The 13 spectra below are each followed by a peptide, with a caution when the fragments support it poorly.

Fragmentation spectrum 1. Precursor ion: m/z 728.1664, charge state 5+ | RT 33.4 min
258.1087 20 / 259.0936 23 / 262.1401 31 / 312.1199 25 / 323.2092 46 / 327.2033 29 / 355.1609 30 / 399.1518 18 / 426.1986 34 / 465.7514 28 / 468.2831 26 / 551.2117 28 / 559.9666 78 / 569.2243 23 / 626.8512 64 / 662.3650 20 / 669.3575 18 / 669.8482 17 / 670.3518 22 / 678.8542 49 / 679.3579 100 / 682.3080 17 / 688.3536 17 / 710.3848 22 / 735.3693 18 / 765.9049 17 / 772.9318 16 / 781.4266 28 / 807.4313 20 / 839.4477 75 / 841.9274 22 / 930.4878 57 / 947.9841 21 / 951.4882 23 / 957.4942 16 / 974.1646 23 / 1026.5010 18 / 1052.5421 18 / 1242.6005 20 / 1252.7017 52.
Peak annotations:
262.1401,y2
930.4878,y8
465.7514,y8²⁺
1252.7017,y11
626.8512,y11²⁺
662.3650,y12²⁺
839.4477,y15²⁺
559.9666,y15³⁺
1026.5010,y19²⁺
259.0936,b2
1242.6005,b12
312.1199,b3-H2O
399.1518,b4-H2O
258.1087,internal QE
323.2092,internal PPK
327.2033,internal PTK
355.1609,internal EPQ
426.1986,internal PQEA
669.3575,internal PAEDKK
Sequence: EEASTSLPTKPTQGASSASEPQEAPPKPAEDKKKD - 60%
Measured neutral mass: 3635.796 Da

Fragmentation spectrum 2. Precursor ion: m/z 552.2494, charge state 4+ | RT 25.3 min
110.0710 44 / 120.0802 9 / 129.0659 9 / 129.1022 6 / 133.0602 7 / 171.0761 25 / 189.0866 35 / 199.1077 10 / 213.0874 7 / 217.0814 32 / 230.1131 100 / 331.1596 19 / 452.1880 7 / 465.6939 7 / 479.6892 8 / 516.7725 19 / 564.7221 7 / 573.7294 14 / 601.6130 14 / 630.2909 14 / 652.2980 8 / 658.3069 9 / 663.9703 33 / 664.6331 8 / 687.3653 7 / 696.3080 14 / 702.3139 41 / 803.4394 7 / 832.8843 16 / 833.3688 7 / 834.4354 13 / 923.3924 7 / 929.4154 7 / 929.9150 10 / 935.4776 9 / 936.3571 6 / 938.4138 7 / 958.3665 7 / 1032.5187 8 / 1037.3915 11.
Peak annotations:
133.0602,y1
230.1131,y2
331.1596,y3
687.3653,y6
834.4354,y7
935.4776,y8
516.7725,y9²⁺
832.8843,y14²⁺
630.2909,y16³⁺
663.9703,y17³⁺
702.3139,y18³⁺
217.0814,b2
1037.3915,b9
938.4138,b16²⁺
213.0874,y2-NH3
929.4154,b16-H2O²⁺
189.0866,a2
199.1077,internal PT
110.0710,H immonium
120.0802,F immonium
929.9150,b16-H2O²⁺ isotope
Sequence: TDTSHHDQDHPTFN[+0.9840]KITPN - 99%
Theoretical neutral mass: 2204.9723 Da
Measured neutral mass: 2204.968 Da

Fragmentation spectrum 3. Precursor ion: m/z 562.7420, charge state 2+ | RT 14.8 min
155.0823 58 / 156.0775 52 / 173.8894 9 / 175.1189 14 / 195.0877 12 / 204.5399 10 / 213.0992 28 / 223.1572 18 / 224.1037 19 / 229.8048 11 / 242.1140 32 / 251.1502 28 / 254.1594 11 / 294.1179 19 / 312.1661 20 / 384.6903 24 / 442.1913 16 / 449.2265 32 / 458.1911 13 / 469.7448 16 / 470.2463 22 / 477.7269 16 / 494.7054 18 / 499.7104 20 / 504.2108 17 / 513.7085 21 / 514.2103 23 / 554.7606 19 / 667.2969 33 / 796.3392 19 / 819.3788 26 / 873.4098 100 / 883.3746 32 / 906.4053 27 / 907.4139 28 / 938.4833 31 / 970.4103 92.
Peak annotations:
156.0775,y1
213.0992,y2
312.1661,y3
449.2265,y4
667.2969,y6
796.3392,y7
883.3746,y8
442.1913,y8²⁺
970.4103,y9
155.0823,b2
242.1140,b3
458.1911,b5
195.0877,y2-H2O
819.3788,y8-CH4SO
906.4053,y9-CH4SO
224.1037,b3-H2O
907.4139,y9-CH4SO isotope
Sequence: GPSSEAM[+15.9949]HVGH - 99%
Theoretical neutral mass: 1123.4717 Da
Measured neutral mass: 1123.469 Da

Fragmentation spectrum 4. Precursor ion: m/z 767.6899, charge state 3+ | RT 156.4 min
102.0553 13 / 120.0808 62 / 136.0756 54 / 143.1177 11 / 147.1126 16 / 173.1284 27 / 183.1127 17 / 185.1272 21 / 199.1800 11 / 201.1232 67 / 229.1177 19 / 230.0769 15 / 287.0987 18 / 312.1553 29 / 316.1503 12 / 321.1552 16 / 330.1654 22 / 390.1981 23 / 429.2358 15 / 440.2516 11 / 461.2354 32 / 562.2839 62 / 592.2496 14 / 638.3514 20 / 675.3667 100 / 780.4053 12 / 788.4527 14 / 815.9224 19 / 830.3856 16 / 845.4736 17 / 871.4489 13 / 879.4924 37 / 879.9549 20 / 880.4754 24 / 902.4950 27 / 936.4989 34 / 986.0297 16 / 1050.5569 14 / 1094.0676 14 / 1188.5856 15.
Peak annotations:
147.1126,y1
390.1981,y3
461.2354,y4
562.2839,y5
675.3667,y6
788.4527,y7
845.4736,y8
902.4950,y9
1188.5856,y13
592.2496,b7-H2O
230.0769,internal GGD
287.0987,internal GGGD
102.0553,E immonium
120.0808,F immonium
Sequence: GSGFGGFGGFGGGAGGGDGGILTANEK - 90%
Theoretical neutral mass: 2300.0458 Da
Measured neutral mass: 2300.048 Da

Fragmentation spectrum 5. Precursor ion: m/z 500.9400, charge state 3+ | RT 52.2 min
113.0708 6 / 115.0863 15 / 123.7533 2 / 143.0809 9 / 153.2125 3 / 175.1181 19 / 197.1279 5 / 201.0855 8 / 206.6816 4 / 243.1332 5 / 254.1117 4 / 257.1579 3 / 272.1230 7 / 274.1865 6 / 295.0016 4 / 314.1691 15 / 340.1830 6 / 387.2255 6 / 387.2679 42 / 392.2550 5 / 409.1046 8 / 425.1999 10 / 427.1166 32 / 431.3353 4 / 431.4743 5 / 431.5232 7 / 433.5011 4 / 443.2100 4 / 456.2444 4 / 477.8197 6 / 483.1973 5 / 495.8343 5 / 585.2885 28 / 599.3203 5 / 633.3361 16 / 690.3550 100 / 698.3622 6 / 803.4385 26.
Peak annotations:
175.1181,y1
274.1865,y2
387.2679,y3
633.3361,y5
690.3550,y6
803.4385,y7
143.0809,b2
272.1230,b3
585.2885,b6
698.3622,b7
257.1579,y2-NH3
254.1117,b3-H2O
115.0863,a2
201.0855,internal AE
243.1332,internal EI
314.1691,internal AEI
443.2100,internal AEIE
Sequence: AAEIEALLGMDLVR - 99%
Theoretical neutral mass: 1499.8018 Da
Measured neutral mass: 1499.798 Da

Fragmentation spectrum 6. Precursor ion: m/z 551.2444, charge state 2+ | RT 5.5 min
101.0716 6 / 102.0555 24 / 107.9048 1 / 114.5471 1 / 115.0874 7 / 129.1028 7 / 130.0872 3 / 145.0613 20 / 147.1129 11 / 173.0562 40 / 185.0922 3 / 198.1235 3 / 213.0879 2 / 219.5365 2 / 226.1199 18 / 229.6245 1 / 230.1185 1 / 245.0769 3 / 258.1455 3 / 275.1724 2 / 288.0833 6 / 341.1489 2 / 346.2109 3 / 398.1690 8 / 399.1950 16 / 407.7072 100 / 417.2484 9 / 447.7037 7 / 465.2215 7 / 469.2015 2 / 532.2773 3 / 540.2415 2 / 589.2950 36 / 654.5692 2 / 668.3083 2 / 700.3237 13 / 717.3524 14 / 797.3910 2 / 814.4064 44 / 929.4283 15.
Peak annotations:
147.1129,y1
275.1724,y2
346.2109,y3
417.2484,y4
532.2773,y5
589.2950,y6
717.3524,y7
814.4064,y8
407.7072,y8²⁺
929.4283,y9
465.2215,y9²⁺
173.0562,b1
288.0833,b2
129.1028,y1-H2O
130.0872,y1-NH3
258.1455,y2-NH3
700.3237,y7-NH3
399.1950,y8-NH3²⁺
145.0613,a1
185.0922,internal DP-CO
198.1235,internal PQ-CO
213.0879,internal DP
226.1199,internal PQ
341.1489,internal DPQ
398.1690,internal DPQG
469.2015,internal PQGDA
540.2415,internal PQGDAA
101.0716,Q immonium
102.0555,E immonium
Sequence: [+43.0058]-EDPQGDAAQK - 99%
Theoretical neutral mass: 1100.4734 Da
Measured neutral mass: 1100.474 Da

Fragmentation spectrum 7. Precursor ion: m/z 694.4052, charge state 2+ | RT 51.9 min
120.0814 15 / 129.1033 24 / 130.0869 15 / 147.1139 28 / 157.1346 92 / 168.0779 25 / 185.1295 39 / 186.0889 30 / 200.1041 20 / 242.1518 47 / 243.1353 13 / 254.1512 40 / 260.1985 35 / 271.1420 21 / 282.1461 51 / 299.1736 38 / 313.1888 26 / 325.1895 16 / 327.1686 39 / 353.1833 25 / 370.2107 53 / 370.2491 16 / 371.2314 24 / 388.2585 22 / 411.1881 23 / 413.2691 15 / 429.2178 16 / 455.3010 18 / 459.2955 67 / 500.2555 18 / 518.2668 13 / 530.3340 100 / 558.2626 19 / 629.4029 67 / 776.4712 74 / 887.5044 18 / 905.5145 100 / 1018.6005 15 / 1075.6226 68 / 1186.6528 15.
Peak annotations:
147.1139,y1
260.1985,y2
388.2585,y3
459.2955,y4
530.3340,y5
629.4029,y6
776.4712,y7
905.5145,y8
1018.6005,y9
1075.6226,y10
185.1295,b2
313.1888,b3
370.2107,b4
129.1033,y1-H2O
130.0869,y1-NH3
370.2491,y3-H2O
371.2314,y3-NH3
887.5044,y8-H2O
1186.6528,y11-NH3
353.1833,b4-NH3
157.1346,a2
186.0889,internal QG
200.1041,internal AQ
242.1518,internal LQ
243.1353,internal IE
271.1420,internal AAQ
299.1736,internal LQG
120.0814,F immonium
Sequence: ALQGIEFVAAQLK - 99%
Theoretical neutral mass: 1386.7871 Da
Measured neutral mass: 1386.796 Da

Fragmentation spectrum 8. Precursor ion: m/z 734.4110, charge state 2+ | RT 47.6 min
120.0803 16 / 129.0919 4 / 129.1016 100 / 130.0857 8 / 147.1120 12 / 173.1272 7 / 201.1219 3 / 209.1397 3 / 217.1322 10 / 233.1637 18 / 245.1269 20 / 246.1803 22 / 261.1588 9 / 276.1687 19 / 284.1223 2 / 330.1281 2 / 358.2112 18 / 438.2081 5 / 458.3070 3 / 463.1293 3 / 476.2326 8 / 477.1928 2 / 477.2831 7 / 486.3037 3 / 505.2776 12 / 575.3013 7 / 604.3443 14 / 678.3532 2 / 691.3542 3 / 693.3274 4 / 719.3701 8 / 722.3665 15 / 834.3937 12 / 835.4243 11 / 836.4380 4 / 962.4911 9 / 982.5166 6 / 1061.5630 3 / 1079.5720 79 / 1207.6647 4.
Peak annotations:
147.1120,y1
246.1803,y2
476.2326,y4
575.3013,y5
722.3665,y6
982.5166,y8
1079.5720,y9
1207.6647,y10
261.1588,b2
486.3037,b4
129.1016,y1-H2O
130.0857,y1-NH3
1061.5630,y9-H2O
233.1637,a2
458.3070,a4
217.1322,internal PF-CO
245.1269,internal PF
276.1687,internal FK
330.1281,internal VDD
358.2112,internal PFI
477.1928,internal FVDD
505.2776,internal PFIF
604.3443,internal PFIFV
719.3701,internal PFIFVD
120.0803,F immonium
Sequence: IFKPFIFVDDVK - 99%
Theoretical neutral mass: 1466.8173 Da
Measured neutral mass: 1466.807 Da

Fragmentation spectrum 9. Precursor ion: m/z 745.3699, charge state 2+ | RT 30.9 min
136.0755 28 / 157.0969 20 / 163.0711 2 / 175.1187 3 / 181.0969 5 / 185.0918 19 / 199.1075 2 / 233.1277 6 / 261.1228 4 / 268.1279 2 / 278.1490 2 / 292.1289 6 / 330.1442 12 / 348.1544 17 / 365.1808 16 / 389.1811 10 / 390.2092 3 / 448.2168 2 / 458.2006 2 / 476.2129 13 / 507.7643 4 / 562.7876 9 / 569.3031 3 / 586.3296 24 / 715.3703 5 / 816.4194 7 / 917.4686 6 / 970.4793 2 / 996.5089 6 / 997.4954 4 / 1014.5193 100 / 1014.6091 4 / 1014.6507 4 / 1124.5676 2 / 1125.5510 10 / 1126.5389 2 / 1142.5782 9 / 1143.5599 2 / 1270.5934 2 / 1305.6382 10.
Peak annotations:
175.1187,y1
390.2092,y3
586.3296,y5
715.3703,y6
816.4194,y7
917.4686,y8
1014.5193,y9
507.7643,y9²⁺
1142.5782,y10
1305.6382,y11
185.0918,b2
348.1544,b3
476.2129,b4
569.3031,y5-NH3
996.5089,y9-H2O
997.4954,y9-NH3
1124.5676,y10-H2O
1125.5510,y10-NH3
562.7876,y10-H2O²⁺
330.1442,b3-H2O
458.2006,b4-H2O
157.0969,a2
448.2168,a4
181.0969,internal PT-H2O
199.1075,internal PT
233.1277,internal PY-CO
261.1228,internal PY
292.1289,internal YQ
389.1811,internal PYQ
136.0755,Y immonium
Sequence: SPYQPTTEPVSQR - 99%
Theoretical neutral mass: 1488.7209 Da
Measured neutral mass: 1488.725 Da

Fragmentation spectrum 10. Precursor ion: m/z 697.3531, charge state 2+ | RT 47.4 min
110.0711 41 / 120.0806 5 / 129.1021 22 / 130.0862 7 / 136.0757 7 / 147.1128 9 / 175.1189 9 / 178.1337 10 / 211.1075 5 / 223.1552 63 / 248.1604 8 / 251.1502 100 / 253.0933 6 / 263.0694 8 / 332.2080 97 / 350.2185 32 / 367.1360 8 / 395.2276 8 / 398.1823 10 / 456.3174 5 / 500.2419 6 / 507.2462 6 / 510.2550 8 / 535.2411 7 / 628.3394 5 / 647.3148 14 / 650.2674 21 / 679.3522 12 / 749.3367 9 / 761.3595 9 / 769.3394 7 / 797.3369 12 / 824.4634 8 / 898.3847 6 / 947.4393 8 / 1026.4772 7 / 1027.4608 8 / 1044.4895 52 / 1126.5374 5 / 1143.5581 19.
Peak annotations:
147.1128,y1
248.1604,y2
395.2276,y3
510.2550,y4
647.3148,y5
761.3595,y6
947.4393,y7
1044.4895,y8
1143.5581,y9
251.1502,b2
350.2185,b3
500.2419,b8²⁺
129.1021,y1-H2O
130.0862,y1-NH3
1026.4772,y8-H2O
1027.4608,y8-NH3
1126.5374,y9-NH3
332.2080,b3-H2O
223.1552,a2
253.0933,internal HD
367.1360,internal NHD
398.1823,internal PWN
535.2411,internal PWNH
650.2674,internal PWNHD
797.3369,internal PWNHDF
110.0711,H immonium
120.0806,F immonium
Sequence: HLVPWNHDFTK - 99%
Theoretical neutral mass: 1392.6939 Da
Measured neutral mass: 1392.692 Da

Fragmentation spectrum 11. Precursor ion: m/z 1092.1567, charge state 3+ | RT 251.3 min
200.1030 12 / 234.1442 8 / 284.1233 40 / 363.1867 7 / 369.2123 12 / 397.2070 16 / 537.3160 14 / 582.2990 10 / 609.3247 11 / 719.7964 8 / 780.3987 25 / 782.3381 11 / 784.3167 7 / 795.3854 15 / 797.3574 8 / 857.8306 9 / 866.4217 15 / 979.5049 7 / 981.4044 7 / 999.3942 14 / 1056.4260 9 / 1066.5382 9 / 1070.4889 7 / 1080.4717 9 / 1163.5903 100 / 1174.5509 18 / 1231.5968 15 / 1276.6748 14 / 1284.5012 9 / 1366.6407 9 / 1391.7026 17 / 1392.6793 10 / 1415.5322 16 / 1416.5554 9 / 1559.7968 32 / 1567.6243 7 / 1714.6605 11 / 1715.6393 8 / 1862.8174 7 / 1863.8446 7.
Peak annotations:
234.1442,y2
363.1867,y3
609.3247,y5
795.3854,y7
866.4217,y8
979.5049,y9
1066.5382,y10
1163.5903,y11
582.2990,y11²⁺
1276.6748,y12
1391.7026,y13
1559.7968,y15
780.3987,y15²⁺
284.1233,b2-NH3
981.4044,b8-NH3
1080.4717,b9-NH3
719.7964,b12-NH3²⁺
1567.6243,b13-NH3
784.3167,b13-NH3²⁺
369.2123,internal PSLA
397.2070,internal PADL
Sequence: [+43.0058]-EKSHC[+57.0215]IAEVENDEMPADLPSLAADFVESK - 90%
Theoretical neutral mass: 3273.4806 Da
Measured neutral mass: 3273.448 Da

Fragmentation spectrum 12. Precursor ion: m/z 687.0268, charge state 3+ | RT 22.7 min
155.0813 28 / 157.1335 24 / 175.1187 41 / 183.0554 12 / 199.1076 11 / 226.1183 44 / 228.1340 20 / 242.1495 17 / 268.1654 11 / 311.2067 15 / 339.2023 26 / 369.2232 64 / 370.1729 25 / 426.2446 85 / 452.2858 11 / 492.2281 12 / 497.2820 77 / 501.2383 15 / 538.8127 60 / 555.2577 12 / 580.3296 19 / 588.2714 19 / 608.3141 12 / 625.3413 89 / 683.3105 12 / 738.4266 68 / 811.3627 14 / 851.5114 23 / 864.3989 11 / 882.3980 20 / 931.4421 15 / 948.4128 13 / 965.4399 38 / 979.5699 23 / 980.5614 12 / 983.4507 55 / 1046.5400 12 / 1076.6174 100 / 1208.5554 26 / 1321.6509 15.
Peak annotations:
175.1187,y1
369.2232,y3
426.2446,y4
497.2820,y5
625.3413,y6
738.4266,y7
851.5114,y8
979.5699,y10
1076.6174,y11
538.8127,y11²⁺
370.1729,b5
555.2577,b7
683.3105,b8
811.3627,b9
882.3980,b10
983.4507,b11
1208.5554,b14
1321.6509,b15
608.3141,y6-NH3
580.3296,y12-H2O²⁺
864.3989,b10-H2O
965.4399,b11-H2O
155.0813,internal GP
199.1076,internal TP
226.1183,internal PGA
242.1495,internal LQ
339.2023,internal PGAL
452.2858,internal PGALL
Sequence: SGPGAGQQQATPGALLQAGPPR - 99%
Theoretical neutral mass: 2058.0606 Da
Measured neutral mass: 2058.059 Da

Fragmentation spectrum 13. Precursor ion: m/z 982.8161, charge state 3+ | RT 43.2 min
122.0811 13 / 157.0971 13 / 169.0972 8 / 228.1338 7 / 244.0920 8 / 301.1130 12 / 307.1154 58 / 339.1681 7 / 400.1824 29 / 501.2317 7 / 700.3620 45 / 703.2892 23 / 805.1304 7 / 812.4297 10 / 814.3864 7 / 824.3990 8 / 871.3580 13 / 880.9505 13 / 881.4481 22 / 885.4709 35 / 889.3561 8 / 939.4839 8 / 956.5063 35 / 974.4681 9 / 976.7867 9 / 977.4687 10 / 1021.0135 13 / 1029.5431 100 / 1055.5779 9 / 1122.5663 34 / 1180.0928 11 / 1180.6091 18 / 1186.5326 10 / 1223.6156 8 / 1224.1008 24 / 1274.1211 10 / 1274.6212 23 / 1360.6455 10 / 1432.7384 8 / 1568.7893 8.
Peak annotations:
700.3620,y7
885.4709,y9
956.5063,y10
1055.5779,y11
824.3990,y17²⁺
880.9505,y18²⁺
1029.5431,y21²⁺
1122.5663,y22²⁺
1180.0928,y23²⁺
1223.6156,y24²⁺
1274.1211,y25²⁺
157.0971,b2
228.1338,b3
400.1824,b5
501.2317,b6
703.2892,b8
889.3561,b9
1186.5326,b12
939.4839,y10-NH3
1021.0135,y21-NH3²⁺
871.3580,b9-H2O
244.0920,internal AGD
301.1130,internal GAGD
881.4481,y18²⁺ isotope
1274.6212,y25²⁺ isotope
Sequence: VGAGDTSDWPTVLSESSTTVAGKPEKGNGV - 90%
Theoretical neutral mass: 2945.4254 Da
Measured neutral mass: 2945.426 Da

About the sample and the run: Sample: Homo sapiens. The experiment used HCD for fragmentation.